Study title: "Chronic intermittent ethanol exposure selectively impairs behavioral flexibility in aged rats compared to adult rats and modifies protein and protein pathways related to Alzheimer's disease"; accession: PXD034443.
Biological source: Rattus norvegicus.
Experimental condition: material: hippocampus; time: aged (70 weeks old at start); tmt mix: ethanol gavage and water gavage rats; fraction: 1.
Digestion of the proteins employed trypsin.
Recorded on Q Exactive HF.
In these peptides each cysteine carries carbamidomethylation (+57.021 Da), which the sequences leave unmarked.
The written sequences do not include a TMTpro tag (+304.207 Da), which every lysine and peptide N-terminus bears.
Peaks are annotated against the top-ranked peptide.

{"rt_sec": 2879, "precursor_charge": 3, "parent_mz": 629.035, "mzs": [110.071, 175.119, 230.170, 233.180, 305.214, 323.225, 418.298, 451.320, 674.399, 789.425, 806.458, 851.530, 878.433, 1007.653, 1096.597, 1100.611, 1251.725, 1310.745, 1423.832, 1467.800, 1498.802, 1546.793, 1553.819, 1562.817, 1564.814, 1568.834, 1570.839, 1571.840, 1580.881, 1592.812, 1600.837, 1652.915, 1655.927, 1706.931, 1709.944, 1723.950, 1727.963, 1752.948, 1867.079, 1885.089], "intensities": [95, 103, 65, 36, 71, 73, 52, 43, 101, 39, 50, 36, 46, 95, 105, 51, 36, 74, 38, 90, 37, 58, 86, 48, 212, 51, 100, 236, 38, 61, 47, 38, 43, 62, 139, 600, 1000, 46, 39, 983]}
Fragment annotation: 175.12 is y1 +R; 1007.65 is y6; 1251.73 is y8 +ED; 1467.80 is y10 +SE; 418.30 is b1 +L; 1310.75 is b6; 1423.83 is b7 +L; 1885.09 is precursor; 305.21 is whole tag
Peptide: LSEEDKLTVSR
Match confidence: good
Formula: C69[13C]14H143N17[15N]4O27
Theoretical neutral mass: 1884.0813 Da
Cleavages seen: 6 of 10
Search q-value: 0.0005
Measured neutral mass: 1884.083 Da
Residues the ladder does not order: S2-E3, E4-D5, T8-S10